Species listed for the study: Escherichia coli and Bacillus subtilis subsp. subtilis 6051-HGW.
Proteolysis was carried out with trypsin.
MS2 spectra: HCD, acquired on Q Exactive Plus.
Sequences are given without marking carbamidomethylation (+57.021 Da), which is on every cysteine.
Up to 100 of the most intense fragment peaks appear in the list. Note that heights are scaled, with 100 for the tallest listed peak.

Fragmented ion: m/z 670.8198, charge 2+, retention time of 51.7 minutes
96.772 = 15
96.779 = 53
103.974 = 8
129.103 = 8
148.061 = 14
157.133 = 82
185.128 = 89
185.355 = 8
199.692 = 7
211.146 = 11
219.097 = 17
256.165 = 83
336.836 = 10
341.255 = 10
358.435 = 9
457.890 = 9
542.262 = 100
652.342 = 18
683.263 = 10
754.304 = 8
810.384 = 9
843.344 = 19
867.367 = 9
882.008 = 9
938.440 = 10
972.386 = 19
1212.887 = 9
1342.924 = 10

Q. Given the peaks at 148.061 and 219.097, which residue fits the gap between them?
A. The two peaks differ by 71.036; this matches alanine (A), residue mass 71.037.

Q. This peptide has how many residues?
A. It has 13 residues.

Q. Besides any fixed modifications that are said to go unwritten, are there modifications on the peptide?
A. No, none.

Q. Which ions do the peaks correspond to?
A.
y(1) +E 148.061
y(2) +A 219.097
y(8) 843.344
y(9) +E 972.386
b(2) +LA 185.128
b(3) +A 256.165
a(2) 157.133

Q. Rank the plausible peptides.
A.
* LAAIETEDHAAAE, probability 99%

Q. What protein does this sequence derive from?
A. tRNA uridine(34) hydroxylase (trhO, O31457, Bacillus subtilis), residues 310 to 322.

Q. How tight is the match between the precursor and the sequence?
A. The calculated m/z equals 670.8201; accordingly, the error equals -0.4 ppm.

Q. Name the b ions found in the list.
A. b2 and b3.